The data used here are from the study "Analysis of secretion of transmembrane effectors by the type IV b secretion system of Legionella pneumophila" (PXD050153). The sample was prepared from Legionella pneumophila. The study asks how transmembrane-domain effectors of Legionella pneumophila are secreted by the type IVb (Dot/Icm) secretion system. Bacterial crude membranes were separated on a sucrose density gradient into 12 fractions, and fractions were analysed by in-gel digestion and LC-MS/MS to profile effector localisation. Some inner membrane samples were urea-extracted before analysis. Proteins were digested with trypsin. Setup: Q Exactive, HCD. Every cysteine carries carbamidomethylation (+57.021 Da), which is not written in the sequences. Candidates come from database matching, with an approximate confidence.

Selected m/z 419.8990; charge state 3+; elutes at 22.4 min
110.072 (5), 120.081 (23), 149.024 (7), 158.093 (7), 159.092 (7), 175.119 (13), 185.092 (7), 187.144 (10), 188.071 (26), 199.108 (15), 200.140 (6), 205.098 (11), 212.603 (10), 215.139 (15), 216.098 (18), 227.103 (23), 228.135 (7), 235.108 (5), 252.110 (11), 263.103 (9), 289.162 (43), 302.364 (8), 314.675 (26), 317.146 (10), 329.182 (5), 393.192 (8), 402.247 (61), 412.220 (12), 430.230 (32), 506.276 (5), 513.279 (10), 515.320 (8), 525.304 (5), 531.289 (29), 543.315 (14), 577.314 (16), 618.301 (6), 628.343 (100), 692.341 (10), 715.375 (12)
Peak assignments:
- y1 +R, 175.119
- y3 +GG, 289.162
- y4 +I, 402.247
- y5 +E, 531.289
- y6 +P, 628.343
- y6(2+), 314.675
- y7 +S, 715.375
- b2 +IT, 215.139
- b4 +TN, 430.230
- b5 +I, 543.315
- y1-NH3, 158.093
- y5-H2O, 513.279
- b4-H2O, 412.220
- b5-H2O, 525.304
- a2, 187.144
- a5, 515.320
- int(SP), 185.092
- int(PE-CO), 199.108
- int(NI-CO), 200.140
- int(TN), 216.098
- int(PE), 227.103
- int(NI), 228.135
- int(TTN), 317.146
- int(TNI), 329.182
Shortlist:
1. ITTNISPEIGGR	0.99
PTMs: none; Molecular formula: C53H92N16O19; Monoisotopic mass: 1256.6725 Da; Matched intensity: 75%; Neutral mass: 1256.675 Da; Peptide ends: one end was not made by the enzyme